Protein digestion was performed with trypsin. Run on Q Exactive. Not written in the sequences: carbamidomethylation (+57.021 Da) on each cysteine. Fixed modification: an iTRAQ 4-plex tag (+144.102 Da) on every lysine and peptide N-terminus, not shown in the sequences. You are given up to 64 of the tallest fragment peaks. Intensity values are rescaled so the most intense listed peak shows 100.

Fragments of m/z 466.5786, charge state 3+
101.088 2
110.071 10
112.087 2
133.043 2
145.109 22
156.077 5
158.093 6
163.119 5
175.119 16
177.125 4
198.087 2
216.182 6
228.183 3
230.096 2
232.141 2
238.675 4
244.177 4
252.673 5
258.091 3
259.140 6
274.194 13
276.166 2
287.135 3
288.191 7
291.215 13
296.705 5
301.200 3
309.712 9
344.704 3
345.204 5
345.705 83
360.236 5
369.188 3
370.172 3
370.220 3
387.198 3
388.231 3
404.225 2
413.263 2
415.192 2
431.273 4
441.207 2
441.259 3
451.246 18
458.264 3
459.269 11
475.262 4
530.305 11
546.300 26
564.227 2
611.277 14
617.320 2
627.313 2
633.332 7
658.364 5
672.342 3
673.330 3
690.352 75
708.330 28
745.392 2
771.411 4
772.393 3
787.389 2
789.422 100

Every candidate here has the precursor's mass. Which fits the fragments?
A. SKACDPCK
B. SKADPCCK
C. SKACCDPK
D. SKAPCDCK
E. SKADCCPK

Answer: B (SKADPCCK). The number of matched b and y ions is 5 for A, 8 for B, 4 for C, 5 for D and 6 for E.

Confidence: 98%
Annotation: 133.043 = imm(C(cam)), 145.109 = cleaved tag, 232.141 = b1, 252.673 = b2++, 288.191 = b3++, 291.215 = y1, 345.705 = b4++, 451.246 = y2, 459.269 = internal KAD, 611.277 = y3, 708.330 = y4